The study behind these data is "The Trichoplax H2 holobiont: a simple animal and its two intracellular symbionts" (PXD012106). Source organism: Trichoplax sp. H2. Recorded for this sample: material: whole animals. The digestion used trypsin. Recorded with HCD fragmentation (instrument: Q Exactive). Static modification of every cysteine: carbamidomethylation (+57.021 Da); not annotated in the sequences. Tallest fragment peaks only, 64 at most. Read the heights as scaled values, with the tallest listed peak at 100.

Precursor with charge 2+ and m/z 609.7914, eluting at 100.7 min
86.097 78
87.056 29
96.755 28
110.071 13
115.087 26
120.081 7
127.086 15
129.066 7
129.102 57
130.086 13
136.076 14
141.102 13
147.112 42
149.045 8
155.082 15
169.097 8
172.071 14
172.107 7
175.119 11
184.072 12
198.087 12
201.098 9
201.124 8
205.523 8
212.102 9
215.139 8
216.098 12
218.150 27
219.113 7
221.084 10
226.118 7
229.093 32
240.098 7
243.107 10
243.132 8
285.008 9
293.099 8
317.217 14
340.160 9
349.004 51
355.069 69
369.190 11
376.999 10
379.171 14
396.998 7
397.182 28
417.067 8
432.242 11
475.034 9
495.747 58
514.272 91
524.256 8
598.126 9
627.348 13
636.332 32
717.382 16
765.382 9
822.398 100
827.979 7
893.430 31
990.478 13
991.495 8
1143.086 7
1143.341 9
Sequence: GGGGPAGEGFDVAK
Est. probability: 0.99
PTMs: none | Formula: C52H79N15O19 | Theoretical neutral mass: 1217.5677 Da | Precursor error: +0.5 ppm | Residues the ladder does not order: G9-F10
What each peak is: 147.112 -> y1 | 218.150 -> y2 | 317.217 -> y3 | 432.242 -> y4 | 636.332 -> y6 | 765.382 -> y7 | 822.398 -> y8 | 893.430 -> y9 | 990.478 -> y10 | 495.747 -> y10++ | 524.256 -> y11++ | 172.071 -> b3 | 229.093 -> b4 | 397.182 -> b6 | 129.102 -> y1-H2O | 130.086 -> y1-NH3 | 201.124 -> y2-NH3 | 379.171 -> b6-H2O | 87.056 -> a2 | 201.098 -> a4 | 369.190 -> a6 | 212.102 -> GGP internal | 226.118 -> GPA internal | 120.081 -> imm(F)